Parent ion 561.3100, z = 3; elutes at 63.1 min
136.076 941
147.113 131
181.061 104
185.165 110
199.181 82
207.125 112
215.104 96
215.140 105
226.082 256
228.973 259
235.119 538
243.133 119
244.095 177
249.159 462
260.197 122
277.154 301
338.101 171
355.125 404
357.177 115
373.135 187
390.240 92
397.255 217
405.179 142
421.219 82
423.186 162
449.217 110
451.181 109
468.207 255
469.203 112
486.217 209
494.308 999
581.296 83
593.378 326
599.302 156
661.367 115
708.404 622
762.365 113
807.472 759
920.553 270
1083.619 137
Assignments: y1 +K = 147.113 | y2 +L = 260.197 | y3 +H = 397.255 | y4 +P = 494.308 | y5 +V = 593.378 | y6 +D = 708.404 | y7 +V = 807.472 | y8 +I = 920.553 | y9 +Y = 1083.619 | b2 +EN = 244.095 | b3 +E = 373.135 | b4 +L = 486.217 | b5 +I = 599.302 | b6 +Y = 762.365 | b2-H2O = 226.082 | b3-H2O = 355.125 | b4-H2O = 468.207 | b5-H2O = 581.296 | int. PH-CO = 207.125 | int. VD = 215.104 | int. EL-CO = 215.140 | int. PH = 235.119 | int. EL = 243.133 | int. IY-CO = 249.159 | int. IY = 277.154 | int. NEL = 357.177 | int. LIY = 390.240 | int. DVPH = 449.217 | imm(Y) = 136.076
Top candidate: ENELIYIVDVPHLK
Conf.: 99%
Modifications: none
Formula: C78H124N18O23
Monoisotopic mass: 1680.9087 Da
Precursor error: -0.3 ppm
Matched intensity: 85%
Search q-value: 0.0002

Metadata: The sample: organism: Metallosphaera javensis; material: whole cells; treatment: none (host monoculture). Proteolytic enzyme: trypsin. Instrument: Orbitrap Exploris 480; fragmentation: HCD.